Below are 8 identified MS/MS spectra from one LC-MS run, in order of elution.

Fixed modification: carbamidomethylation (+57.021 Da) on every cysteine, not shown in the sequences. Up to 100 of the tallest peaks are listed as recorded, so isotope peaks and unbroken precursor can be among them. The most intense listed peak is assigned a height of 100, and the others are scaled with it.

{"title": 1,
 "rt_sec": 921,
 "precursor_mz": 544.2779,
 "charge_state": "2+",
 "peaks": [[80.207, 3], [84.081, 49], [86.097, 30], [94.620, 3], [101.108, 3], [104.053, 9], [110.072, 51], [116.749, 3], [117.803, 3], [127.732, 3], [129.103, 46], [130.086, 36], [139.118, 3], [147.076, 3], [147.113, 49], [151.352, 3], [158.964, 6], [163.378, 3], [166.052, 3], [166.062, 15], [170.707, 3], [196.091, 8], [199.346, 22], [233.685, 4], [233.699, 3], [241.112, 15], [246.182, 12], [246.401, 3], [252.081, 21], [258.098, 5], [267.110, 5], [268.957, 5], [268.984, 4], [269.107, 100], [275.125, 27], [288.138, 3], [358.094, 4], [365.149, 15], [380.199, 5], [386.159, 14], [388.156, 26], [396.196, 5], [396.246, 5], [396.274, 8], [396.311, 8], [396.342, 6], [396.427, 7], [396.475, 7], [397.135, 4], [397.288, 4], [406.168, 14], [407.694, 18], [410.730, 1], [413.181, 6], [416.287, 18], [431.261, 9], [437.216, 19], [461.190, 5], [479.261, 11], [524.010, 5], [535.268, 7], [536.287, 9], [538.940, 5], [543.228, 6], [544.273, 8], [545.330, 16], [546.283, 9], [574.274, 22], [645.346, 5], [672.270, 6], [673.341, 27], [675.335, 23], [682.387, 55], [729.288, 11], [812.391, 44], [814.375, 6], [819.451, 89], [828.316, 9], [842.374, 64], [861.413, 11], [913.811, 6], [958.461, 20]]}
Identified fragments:
147.113,y(1)
246.182,y(2)
416.287,y(4)
682.387,y(6)
819.451,y(7)
269.107,b(2)
406.168,b(3)
672.270,b(5)
729.288,b(6)
365.149,b(6) 2+
842.374,b(7)
129.103,y(1)-H2O
130.086,y(1)-NH3
388.156,b(3)-H2O
241.112,a(2)
814.375,a(7)
535.268,precursor-H2O 2+
267.110,internal-HE
275.125,internal-HH
437.216,internal-HEGL
461.190,internal-HHEG
84.081,imm K-NH3
86.097,imm L/I
101.108,imm K
104.053,imm M
110.072,imm H
Peptide candidates:
1. MHHHEGLVK [high, 99%]
Error: +1.8 ppm
Explained intensity: 62%
Backbone bonds with an ion: 6 of 8
Observed mass: 1086.541 Da

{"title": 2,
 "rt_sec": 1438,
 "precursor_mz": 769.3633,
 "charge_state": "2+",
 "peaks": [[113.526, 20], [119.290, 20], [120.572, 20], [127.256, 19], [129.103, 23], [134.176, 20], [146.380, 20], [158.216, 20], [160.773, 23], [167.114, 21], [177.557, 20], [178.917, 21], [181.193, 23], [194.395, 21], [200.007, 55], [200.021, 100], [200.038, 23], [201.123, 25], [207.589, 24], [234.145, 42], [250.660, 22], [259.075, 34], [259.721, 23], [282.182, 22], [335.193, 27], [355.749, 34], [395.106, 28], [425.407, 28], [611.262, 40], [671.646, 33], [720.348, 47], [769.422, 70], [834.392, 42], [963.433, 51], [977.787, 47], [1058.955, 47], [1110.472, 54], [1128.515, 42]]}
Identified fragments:
234.145,y(2)
335.193,y(3)
720.348,y(7)
834.392,y(8)
963.433,y(9)
1110.472,y(10)
201.123,b(2)
129.103,y(1)-H2O
611.262,y(11)-NH3 2+
282.182,b(3)-H2O
Peptide candidates:
1. LSVQM[Oxidation]ENGQEATSK [high, 99%]
Error: +2.0 ppm
Explained intensity: 30%
Backbone bonds with an ion: 7 of 13
Observed mass: 1536.712 Da

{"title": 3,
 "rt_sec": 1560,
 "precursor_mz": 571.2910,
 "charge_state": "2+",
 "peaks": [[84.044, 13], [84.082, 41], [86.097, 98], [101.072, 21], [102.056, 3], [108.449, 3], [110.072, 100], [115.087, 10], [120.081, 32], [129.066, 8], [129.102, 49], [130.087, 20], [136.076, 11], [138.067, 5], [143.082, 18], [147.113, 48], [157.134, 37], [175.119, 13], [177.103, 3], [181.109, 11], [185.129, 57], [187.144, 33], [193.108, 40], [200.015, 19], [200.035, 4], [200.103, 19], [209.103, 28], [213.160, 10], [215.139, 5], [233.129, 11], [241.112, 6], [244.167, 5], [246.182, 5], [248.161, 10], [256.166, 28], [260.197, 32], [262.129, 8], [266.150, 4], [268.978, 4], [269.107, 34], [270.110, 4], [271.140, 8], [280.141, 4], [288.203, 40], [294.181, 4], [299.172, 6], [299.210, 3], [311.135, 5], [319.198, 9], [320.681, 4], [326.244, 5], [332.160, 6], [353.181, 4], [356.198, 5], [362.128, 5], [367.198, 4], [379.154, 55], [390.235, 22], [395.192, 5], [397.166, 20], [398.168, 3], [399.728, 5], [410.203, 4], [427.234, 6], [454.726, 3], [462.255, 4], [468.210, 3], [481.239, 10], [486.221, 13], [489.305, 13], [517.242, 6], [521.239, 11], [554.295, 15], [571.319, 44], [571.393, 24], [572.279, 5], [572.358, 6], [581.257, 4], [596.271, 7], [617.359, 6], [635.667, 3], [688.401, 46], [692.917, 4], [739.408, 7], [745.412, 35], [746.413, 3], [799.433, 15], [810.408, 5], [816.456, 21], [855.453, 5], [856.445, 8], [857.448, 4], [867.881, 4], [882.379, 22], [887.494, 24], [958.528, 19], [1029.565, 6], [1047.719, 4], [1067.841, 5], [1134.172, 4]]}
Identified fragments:
147.113,y(1)
260.197,y(2)
462.255,y(4)
745.412,y(7)
269.107,b(2)
397.166,b(3)
581.257,b(5)
882.379,b(8)
129.102,y(1)-H2O
130.087,y(1)-NH3
855.453,y(8)-H2O
856.445,y(8)-NH3
379.154,b(3)-H2O
241.112,a(2)
486.221,internal-PSVSD
84.044,imm Q-NH3
84.082,imm K-NH3
86.097,imm L/I
101.072,imm Q
110.072,imm H
270.110,b(2) 13C
398.168,b(3) 13C
746.413,y(7) 13C
857.448,y(8)-NH3 13C
Peptide candidates:
1. HMQPSVSDIK [fairly high, 90%]
Error: +6.7 ppm
Explained intensity: 41%
Backbone bonds with an ion: 6 of 9
Observed mass: 1140.567 Da
Probable co-eluting peptide: LAAAQAQVAATK (2+), giving b(2) 185.129, y(2) 248.161, b(3) 256.166, y(3) 319.198, y(4) 390.235, y(5) 489.305, y(6) 617.359, y(7) 688.401, y(8) 816.456, y(9) 887.494, y(10) 958.528, y(11) 1029.565

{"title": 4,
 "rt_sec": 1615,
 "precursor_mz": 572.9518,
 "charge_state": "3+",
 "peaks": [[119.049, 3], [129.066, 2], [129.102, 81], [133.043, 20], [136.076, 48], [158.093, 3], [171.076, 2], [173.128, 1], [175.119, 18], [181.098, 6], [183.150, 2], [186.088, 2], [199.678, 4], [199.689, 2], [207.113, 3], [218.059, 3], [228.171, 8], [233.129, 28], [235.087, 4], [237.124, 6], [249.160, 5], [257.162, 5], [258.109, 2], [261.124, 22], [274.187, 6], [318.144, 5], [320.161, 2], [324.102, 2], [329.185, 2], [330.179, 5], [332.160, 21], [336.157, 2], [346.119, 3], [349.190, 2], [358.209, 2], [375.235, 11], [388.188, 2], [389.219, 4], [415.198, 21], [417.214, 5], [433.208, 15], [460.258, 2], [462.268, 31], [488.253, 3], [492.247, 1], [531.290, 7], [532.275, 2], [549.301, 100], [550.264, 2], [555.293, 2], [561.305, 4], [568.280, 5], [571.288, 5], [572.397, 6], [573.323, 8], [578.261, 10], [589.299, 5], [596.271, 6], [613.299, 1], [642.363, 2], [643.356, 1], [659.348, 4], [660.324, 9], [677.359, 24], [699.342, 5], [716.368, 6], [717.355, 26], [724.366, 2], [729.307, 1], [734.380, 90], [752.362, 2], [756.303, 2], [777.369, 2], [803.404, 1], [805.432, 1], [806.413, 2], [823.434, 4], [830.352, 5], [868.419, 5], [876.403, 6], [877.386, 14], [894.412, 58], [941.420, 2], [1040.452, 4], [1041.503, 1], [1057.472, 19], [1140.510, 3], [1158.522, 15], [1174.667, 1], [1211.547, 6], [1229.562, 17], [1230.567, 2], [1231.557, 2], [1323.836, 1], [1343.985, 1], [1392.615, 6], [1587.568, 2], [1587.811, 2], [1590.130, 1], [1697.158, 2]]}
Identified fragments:
175.119,y(1)
274.187,y(2)
375.235,y(3)
462.268,y(4)
549.301,y(5)
677.359,y(6)
734.380,y(7)
894.412,y(8)
1057.472,y(9)
1158.522,y(10)
1229.562,y(11)
1392.615,y(12)
228.171,b(2)
823.434,b(7)
158.093,y(1)-NH3
257.162,y(2)-NH3
358.209,y(3)-NH3
531.290,y(5)-H2O
532.275,y(5)-NH3
659.348,y(6)-H2O
330.179,y(6)-H2O 2+
716.368,y(7)-H2O
717.355,y(7)-NH3
876.403,y(8)-H2O
877.386,y(8)-NH3
1040.452,y(9)-NH3
1140.510,y(10)-H2O
1211.547,y(11)-H2O
642.363,b(6)-H2O
805.432,b(7)-H2O
806.413,b(7)-NH3
186.088,internal-GQ
218.059,internal-CG
233.129,internal-PY-CO
261.124,internal-PY
318.144,internal-YAT-H2O
324.102,internal-YC
332.160,internal-PYA
336.157,internal-YAT
346.119,internal-CGQ
389.219,internal-KPY
433.208,internal-PYAT
460.258,internal-KPYA
596.271,internal-PYATY
756.303,internal-PYATYC
133.043,imm C(cam)
136.076,imm Y
1230.567,y(11) 13C
Peptide candidates:
1. VKPYATYCGQSSTVR [fairly high, 95%]
Error: +2.0 ppm
Explained intensity: 73%
Backbone bonds with an ion: 13 of 14
Observed mass: 1715.834 Da

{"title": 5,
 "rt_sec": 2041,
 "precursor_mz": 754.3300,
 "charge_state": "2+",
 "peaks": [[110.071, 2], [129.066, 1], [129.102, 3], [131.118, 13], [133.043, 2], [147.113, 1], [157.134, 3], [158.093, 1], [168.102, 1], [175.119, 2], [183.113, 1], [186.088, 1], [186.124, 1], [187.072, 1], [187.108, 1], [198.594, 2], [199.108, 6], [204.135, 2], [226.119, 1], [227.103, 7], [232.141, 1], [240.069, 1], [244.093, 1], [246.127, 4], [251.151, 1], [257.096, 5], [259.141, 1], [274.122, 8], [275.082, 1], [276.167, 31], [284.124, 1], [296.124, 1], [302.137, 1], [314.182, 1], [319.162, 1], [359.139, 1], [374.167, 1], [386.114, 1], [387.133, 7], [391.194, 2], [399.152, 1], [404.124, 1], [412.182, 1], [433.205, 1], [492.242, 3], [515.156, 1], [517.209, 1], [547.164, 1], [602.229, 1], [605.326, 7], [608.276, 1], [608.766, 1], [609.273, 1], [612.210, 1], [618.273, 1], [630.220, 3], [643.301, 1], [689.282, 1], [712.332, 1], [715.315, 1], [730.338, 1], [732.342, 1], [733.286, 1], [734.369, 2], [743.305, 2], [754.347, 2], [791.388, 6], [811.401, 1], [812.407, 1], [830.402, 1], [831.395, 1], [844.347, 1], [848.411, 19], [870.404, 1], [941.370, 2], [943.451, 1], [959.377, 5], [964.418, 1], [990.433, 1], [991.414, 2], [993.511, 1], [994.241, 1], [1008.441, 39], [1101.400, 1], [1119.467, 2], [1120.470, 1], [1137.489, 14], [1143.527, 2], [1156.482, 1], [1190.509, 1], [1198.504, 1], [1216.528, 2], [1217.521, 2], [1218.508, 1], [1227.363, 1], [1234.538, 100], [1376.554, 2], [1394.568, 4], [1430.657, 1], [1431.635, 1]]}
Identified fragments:
175.119,y(1)
276.167,y(2)
391.194,y(3)
492.242,y(4)
605.326,y(5)
734.369,y(6)
791.388,y(7)
848.411,y(8)
1008.441,y(9)
1137.489,y(10)
1234.538,y(11)
1394.568,y(12)
274.122,b(2)
158.093,y(1)-NH3
259.141,y(2)-NH3
374.167,y(3)-NH3
830.402,y(8)-H2O
990.433,y(9)-H2O
991.414,y(9)-NH3
1119.467,y(10)-H2O
1216.528,y(11)-H2O
1217.521,y(11)-NH3
608.766,y(11)-H2O 2+
1376.554,y(12)-H2O
246.127,a(2)
187.072,internal-GE
199.108,internal-PE-CO
227.103,internal-PE
244.093,internal-GGE
275.082,internal-CGG
387.133,internal-CPE
404.124,internal-ECGG
547.164,internal-CPEC
630.220,internal-PECGGE
133.043,imm C(cam)
1120.470,y(10)-H2O 13C
Peptide candidates:
1. ICPECGGELTDTR [high, 99%]
Error: +0.8 ppm
Explained intensity: 80%
Backbone bonds with an ion: 12 of 12
Observed mass: 1506.645 Da
Probable co-eluting peptide: KNADVDSVGTQADM[Oxidation]HLQNNGK (3+), giving y(1) 147.113, y(2) 204.135, b(3) 314.182, b(6) 643.301, b(7) 730.338, y(10) 1143.527

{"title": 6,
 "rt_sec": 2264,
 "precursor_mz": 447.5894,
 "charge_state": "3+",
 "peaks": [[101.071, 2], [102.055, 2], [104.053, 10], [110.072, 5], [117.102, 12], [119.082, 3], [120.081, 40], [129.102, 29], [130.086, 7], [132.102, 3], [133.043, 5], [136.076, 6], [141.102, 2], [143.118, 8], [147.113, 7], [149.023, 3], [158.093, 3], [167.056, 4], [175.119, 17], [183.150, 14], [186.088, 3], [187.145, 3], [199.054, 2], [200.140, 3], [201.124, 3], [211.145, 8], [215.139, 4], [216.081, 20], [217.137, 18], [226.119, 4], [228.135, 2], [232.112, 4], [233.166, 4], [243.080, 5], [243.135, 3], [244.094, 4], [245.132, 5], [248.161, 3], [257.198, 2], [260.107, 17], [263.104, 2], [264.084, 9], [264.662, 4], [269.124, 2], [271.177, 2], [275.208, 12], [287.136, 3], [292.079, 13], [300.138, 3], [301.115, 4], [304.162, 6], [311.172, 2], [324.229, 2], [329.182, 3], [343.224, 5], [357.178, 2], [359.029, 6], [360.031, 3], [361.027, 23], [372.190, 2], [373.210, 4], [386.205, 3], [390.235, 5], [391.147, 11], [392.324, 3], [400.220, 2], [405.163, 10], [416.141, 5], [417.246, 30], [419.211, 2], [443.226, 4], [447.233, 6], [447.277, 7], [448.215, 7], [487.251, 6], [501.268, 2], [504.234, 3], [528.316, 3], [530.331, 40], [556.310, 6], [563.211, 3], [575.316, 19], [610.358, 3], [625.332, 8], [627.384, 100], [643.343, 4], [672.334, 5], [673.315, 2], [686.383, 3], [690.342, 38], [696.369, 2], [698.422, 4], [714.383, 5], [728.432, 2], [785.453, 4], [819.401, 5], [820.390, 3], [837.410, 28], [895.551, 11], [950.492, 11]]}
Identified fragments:
175.119,y(1)
304.162,y(2)
417.246,y(3)
530.331,y(4)
627.384,y(5)
698.422,y(6)
785.453,y(7)
200.140,b(2)
271.177,b(3)
386.205,b(4)
443.226,b(5)
556.310,b(6)
643.343,b(7)
714.383,b(8)
158.093,y(1)-NH3
287.136,y(2)-NH3
400.220,y(3)-NH3
610.358,y(5)-NH3
625.332,b(7)-H2O
696.369,b(8)-H2O
575.316,b(12)-NH3 2+
528.316,a(6)
686.383,a(8)
244.094,internal-ADG
324.229,internal-PLI
329.182,internal-GLSA
357.178,internal-ADGL
372.190,internal-KADG
102.055,imm E
Peptide candidates:
1. AKADGLSAPLIER [high, 99%]
Error: +0.3 ppm
Explained intensity: 35%
Backbone bonds with an ion: 11 of 12
Observed mass: 1339.746 Da

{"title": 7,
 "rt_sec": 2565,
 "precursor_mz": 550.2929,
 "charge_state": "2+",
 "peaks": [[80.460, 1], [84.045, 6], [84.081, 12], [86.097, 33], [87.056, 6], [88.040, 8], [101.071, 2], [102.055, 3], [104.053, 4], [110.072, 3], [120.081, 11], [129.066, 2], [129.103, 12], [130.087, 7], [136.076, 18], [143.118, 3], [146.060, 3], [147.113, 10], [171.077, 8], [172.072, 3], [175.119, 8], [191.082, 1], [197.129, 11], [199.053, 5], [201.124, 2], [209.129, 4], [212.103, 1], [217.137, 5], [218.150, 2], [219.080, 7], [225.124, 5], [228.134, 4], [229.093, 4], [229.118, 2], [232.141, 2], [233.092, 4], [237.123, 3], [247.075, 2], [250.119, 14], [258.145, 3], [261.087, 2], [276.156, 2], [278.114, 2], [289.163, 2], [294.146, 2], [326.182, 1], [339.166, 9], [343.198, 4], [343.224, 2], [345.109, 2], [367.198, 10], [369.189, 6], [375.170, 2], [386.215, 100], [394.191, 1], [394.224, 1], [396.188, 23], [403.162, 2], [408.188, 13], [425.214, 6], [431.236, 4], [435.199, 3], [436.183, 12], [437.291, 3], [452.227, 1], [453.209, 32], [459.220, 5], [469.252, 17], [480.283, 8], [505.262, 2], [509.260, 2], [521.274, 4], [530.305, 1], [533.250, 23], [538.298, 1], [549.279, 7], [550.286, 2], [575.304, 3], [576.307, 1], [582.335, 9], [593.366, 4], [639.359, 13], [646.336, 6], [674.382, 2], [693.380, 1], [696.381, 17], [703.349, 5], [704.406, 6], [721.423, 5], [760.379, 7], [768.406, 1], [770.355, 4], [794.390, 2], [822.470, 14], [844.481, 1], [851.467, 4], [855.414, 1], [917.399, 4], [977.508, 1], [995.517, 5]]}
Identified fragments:
147.113,y(1)
367.198,y(3)
480.283,y(4)
593.366,y(5)
721.423,y(6)
822.470,y(7)
278.114,b(2)
129.103,y(1)-H2O
130.087,y(1)-NH3
261.087,b(2)-NH3
87.056,a(1)
250.119,a(2)
343.198,internal-TQI
84.045,imm Q-NH3
84.081,imm K-NH3
86.097,imm L/I
101.071,imm Q
136.076,imm Y
Peptide candidates:
1. NYTQIIGYK [high, 99%]
Error: +0.3 ppm
Explained intensity: 25%
Backbone bonds with an ion: 6 of 8
Observed mass: 1098.571 Da

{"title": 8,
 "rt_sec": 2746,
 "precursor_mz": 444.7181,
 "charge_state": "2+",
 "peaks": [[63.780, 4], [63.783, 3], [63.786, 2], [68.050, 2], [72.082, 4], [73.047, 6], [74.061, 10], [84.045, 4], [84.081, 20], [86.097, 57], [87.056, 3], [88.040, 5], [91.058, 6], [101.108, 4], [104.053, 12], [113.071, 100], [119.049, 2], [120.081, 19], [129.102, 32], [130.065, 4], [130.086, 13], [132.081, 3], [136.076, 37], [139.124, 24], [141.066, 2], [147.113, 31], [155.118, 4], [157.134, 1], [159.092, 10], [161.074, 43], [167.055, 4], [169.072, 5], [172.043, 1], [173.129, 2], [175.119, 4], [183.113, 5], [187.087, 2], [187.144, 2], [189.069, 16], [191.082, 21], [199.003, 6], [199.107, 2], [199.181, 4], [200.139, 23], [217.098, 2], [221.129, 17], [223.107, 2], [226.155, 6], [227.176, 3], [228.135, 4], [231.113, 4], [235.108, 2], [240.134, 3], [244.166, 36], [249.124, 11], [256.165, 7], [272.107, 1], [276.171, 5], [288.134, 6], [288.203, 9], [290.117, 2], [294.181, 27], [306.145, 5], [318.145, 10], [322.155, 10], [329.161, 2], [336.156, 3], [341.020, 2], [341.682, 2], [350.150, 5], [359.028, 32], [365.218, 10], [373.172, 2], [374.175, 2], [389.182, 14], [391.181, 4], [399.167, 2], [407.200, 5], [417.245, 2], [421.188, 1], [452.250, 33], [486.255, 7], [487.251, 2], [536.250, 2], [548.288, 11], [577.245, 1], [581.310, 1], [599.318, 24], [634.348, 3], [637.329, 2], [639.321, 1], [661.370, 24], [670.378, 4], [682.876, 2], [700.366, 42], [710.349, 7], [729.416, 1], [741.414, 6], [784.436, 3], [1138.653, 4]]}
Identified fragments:
147.113,y(1)
294.181,y(2)
365.218,y(3)
452.250,y(4)
599.318,y(5)
700.366,y(6)
189.069,b(2)
290.117,b(3)
129.102,y(1)-H2O
130.086,y(1)-NH3
276.171,y(2)-H2O
581.310,y(5)-H2O
341.682,y(6)-H2O 2+
407.200,y(7)-H2O 2+
272.107,b(3)-H2O
577.245,b(6)-H2O
161.074,a(2)
288.134,internal-FSA-H2O
306.145,internal-FSA
318.145,internal-TFS-H2O
336.156,internal-TFS
74.061,imm T
84.081,imm K-NH3
101.108,imm K
104.053,imm M
120.081,imm F
Peptide candidates:
1. GMTFSAFK [high, 99%]
Error: +0.6 ppm
Explained intensity: 38%
Backbone bonds with an ion: 6 of 7
Observed mass: 887.422 Da

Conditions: Cell pellets lysed in SDS/DTT with heating and sonication, FASP digestion with trypsin, desalted; nanoLC on a 50 cm C18 column with a 90 min gradient; Q Exactive data-dependent top-10 HCD. Conditions of this sample: organism: Treponema phagedenis; material: cell pellet. The proteins were cleaved with trypsin. Instrument: Q Exactive.